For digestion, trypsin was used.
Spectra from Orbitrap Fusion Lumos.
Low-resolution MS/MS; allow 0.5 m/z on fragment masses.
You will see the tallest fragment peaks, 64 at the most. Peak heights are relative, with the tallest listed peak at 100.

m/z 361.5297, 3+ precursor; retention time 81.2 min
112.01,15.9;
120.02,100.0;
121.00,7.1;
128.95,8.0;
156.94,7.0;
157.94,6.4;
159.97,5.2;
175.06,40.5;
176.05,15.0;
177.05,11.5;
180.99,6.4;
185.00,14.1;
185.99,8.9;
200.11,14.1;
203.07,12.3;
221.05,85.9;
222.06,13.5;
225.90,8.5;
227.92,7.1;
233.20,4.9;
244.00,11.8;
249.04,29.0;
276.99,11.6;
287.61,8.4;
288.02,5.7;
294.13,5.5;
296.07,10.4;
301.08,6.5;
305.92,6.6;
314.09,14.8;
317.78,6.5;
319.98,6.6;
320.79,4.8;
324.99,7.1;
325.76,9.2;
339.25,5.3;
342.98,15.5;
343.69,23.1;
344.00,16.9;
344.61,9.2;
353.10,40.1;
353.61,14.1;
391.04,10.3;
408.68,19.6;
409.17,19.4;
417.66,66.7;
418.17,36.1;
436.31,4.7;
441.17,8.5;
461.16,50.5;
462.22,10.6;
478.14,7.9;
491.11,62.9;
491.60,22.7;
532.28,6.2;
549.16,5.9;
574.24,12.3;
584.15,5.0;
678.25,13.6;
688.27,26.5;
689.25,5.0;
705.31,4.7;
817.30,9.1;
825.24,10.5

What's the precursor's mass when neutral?
Neutral mass = 3 × (m/z − 1.00728) = 1081.567 Da.

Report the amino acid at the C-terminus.
Arginine (R).

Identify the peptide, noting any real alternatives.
{"TFENIFRR": 0.99}

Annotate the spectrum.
{"120.02": "immonium F", "175.06": "y1", "221.05": "a2", "249.04": "b2", "294.13": "b5-H2O^2", "296.07": "y4^2", "353.10": "y5^2", "417.66": "y6^2", "478.14": "y3", "491.11": "y7^2", "705.31": "y5"}

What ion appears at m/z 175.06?
Assignment for m/z 175.06: y1, i.e. the last residue (R), charge 1+.

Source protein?
Phosphoribulokinase, chromosomal (cfxP, P19923), residues 24 to 31.

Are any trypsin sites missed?
Count: 1. Location: after R7.

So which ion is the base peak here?
You are looking at immonium F at m/z 120.02, which corresponds to the immonium ion of phenylalanine.